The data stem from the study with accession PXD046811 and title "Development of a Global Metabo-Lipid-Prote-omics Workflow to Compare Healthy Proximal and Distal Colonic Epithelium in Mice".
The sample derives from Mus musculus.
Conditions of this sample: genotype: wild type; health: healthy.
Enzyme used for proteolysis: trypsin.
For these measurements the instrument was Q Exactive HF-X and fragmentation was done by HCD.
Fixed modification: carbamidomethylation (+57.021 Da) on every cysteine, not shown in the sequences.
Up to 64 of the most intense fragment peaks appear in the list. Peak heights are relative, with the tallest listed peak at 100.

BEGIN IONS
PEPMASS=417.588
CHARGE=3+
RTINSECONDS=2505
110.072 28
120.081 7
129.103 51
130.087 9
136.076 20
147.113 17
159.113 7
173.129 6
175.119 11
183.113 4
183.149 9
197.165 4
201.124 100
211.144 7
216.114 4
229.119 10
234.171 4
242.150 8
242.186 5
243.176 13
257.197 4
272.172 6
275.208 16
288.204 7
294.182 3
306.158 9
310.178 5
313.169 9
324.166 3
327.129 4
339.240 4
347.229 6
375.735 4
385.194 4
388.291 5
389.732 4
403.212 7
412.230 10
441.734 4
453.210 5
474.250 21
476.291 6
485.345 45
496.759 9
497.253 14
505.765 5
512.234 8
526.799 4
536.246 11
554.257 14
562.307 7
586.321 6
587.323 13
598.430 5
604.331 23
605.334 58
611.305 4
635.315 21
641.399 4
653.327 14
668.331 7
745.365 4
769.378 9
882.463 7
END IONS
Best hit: SVHETVLPIKK [high, 99%]
PTMs: none | Formula: C57H99N15O16 | Explained intensity: 37% | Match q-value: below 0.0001 | From protein: Methyl-CpG-binding protein 2 (Mecp2, Q9Z2D6) | Organism: Mus musculus | Measured neutral mass: 1249.742 Da | Order taken from the database: S1-H3
Annotated peaks: [(110.072, "imm. H"), (129.103, "y1-H2O"), (130.087, "y1-NH3"), (147.113, "y1"), (159.113, "a2"), (243.176, "y4++"), (257.197, "y2-H2O"), (275.208, "y2"), (306.158, "b3-H2O"), (324.166, "b3"), (339.240, "internal PIK"), (388.291, "y3"), (453.210, "b4"), (485.345, "y4"), (536.246, "b5-H2O"), (554.257, "b5"), (598.430, "y5"), (635.315, "b6-H2O"), (653.327, "b6")]
Probable second peptide in the scan: KLQLTGHAMPR, 3+, precursor 417.91. Ions: y1 175.119, b2 242.186, y2 272.172, y3 403.212, y4 474.250, y5 611.305, b6 641.399, y6 668.331, y7 769.378, y8 882.463